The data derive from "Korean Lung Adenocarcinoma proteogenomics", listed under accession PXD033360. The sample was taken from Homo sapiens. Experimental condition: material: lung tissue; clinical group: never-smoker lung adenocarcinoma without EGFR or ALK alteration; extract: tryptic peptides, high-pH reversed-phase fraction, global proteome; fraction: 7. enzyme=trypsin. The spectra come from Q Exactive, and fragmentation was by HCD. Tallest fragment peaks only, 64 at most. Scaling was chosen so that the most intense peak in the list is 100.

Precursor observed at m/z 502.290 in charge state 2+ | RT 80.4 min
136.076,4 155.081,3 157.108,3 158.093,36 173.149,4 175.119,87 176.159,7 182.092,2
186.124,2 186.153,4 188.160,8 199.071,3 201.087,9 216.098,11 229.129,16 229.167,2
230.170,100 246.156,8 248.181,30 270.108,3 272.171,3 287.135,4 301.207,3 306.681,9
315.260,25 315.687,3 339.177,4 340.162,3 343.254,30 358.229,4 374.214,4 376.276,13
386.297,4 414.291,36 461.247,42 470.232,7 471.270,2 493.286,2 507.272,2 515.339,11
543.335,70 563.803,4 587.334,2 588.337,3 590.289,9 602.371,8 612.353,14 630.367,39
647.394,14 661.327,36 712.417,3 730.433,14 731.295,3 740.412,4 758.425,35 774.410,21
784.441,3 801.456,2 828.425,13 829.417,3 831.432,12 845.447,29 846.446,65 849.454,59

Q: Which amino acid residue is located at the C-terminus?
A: The residue is arginine (R).

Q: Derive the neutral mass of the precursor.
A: A neutral mass of 1002.565 Da follows from (m/z − 1.00728) × 2.

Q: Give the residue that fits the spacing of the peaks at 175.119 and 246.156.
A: The step is 71.037; alanine (A) has residue mass 71.037 and matches it.

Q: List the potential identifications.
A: (tmt)-LAESQAR, high

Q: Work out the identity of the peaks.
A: 157.108 [y(1)-H2O], 158.093 [y(1)-NH3], 175.119 [y(1)], 201.087 [int. AE], 216.098 [int. SQ], 229.129 [y(2)-NH3], 230.170 [whole tag], 246.156 [y(2)], 287.135 [y(5)-NH3^2], 315.260 [a(1)], 343.254 [b(1)], 374.214 [y(3)], 386.297 [a(2)], 414.291 [b(2)], 461.247 [y(4)], 493.286 [precursor-H2O^2], 515.339 [a(3)], 543.335 [b(3)], 590.289 [y(5)], 602.371 [a(4)], 612.353 [b(4)-H2O], 630.367 [b(4)], 661.327 [y(6)], 730.433 [a(5)], 740.412 [b(5)-H2O], 758.425 [b(5)]

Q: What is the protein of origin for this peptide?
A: Biogenesis of lysosome-related organelles complex 1 subunit 3 (BLOC1S3, Q6QNY0), residues 113 to 119.

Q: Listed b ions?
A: b1, b2, b3, b4 and b5.